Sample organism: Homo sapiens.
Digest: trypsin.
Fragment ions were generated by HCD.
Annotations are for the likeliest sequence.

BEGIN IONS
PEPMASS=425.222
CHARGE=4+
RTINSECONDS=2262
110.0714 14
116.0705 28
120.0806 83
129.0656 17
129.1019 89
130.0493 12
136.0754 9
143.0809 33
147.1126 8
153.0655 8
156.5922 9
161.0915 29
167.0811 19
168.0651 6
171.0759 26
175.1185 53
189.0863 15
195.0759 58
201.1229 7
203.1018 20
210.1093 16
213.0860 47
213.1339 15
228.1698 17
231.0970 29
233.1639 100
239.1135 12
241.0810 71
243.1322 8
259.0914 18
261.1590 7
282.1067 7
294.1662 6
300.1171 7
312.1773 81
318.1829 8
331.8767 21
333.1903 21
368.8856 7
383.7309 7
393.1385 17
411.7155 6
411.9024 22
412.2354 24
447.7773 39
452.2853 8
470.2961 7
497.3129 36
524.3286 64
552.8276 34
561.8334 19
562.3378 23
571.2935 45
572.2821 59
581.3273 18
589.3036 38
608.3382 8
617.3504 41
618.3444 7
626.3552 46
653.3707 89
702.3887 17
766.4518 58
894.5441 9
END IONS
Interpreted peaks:
175.1185,y1
312.1773,y2
156.5922,y2++
213.1339,y3++
524.3286,y4
653.3707,y5
766.4518,y6
383.7309,y6++
894.5441,y7
447.7773,y7++
497.3129,y8++
331.8767,y8+++
561.8334,y9++
626.3552,y10++
259.0914,b2
294.1662,y2-H2O
318.1829,y5-H2O++
552.8276,y9-H2O++
617.3504,y10-H2O++
241.0810,b2-H2O
231.0970,a2
161.0915,int(ST-CO)
171.0759,int(ST-H2O)
189.0863,int(ST)
228.1698,int(VK)
243.1322,int(IE)
470.2961,int(EVKI)
110.0714,imm(H)
562.3378,y9++ M+1
Assignment: EESTEEVKIEVLHR
Estimated probability: 0.99
Modified residues: none
Monoisotopic mass: 1696.8632 Da
Matched intensity: 50%
Bonds covered: 11 of 13
Residues the ladder does not order: S3-T4